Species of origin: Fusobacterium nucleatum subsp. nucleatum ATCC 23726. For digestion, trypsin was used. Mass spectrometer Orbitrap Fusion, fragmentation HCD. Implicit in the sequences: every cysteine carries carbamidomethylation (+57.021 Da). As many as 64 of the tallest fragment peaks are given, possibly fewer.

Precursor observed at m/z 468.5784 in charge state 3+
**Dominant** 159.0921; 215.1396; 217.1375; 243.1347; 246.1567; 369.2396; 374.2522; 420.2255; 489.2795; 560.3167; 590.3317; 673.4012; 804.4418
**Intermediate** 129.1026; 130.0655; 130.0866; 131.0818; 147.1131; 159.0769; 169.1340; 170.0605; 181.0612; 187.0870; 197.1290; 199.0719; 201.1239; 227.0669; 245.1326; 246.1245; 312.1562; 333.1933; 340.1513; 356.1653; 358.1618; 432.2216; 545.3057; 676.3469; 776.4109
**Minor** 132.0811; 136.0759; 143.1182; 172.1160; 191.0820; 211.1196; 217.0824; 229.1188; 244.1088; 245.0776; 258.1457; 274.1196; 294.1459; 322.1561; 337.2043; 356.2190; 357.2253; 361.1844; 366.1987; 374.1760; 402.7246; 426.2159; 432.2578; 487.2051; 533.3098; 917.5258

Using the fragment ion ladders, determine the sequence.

Taking the precursor at m/z 468.5784 with its charge of 3+, we get a neutral mass of 1402.713 Da.

y series | from C-terminus | start H2O + H+ (19.018):
y1 147.1131: +128.0953 = K
y3 374.2522: +227.1391 = a gap that fits A + R, or L/I + N, or Q + V (order open)
y4 489.2795: +115.0273 = D
y5 560.3167: +71.0372 = A
y6 673.4012: +113.0845 = L/I
y7 804.4418: +131.0406 = M
y8 917.5258: +113.0840 = L/I
Final y -> MH+: 486.19 = a stretch of undetermined residues

For the b series, read from the N-terminus and start from a proton (1.007):
b2 245.0776: +244.0703 = a gap that fits D + E, or M(+15.99) + P (order open)
b3 358.1618: +113.0842 = L/I
b4 487.2051: +129.0433 = E

Partial sequence: <gap 244.0703>LELMLAD<gap 227.1391>K. Any L could be I.

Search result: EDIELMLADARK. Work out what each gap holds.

Gap 244.0703 -> ED (244.070)
Gap 227.1391 -> AR (227.138)
Total: 1402.713 Da calculated, 1402.713 Da from the precursor.

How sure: 0.99
Identified fragments: 374.25: y3, 560.32: y5, 673.40: y6, 804.44: y7, 489.28: y4, 147.11: y1, 227.07: b2-H2O, 129.10: y1-H2O, 130.09: y1-NH3, 358.16: b3, 356.17: internal ELM-H2O, 340.15: b3-H2O, 245.08: b2, 337.20: y6(2+), 917.53: y8, 357.23: y3-NH3, 487.21: b4, 217.08: a2, 402.72: y7(2+), 374.18: internal ELM, 356.22: internal IEL
Probable co-eluting peptide: GTWGISWK (2+, m/z 467.74): 159.08: b2, 333.19: y2, 420.23: y3, 533.31: y4, 590.33: y5, 776.41: y6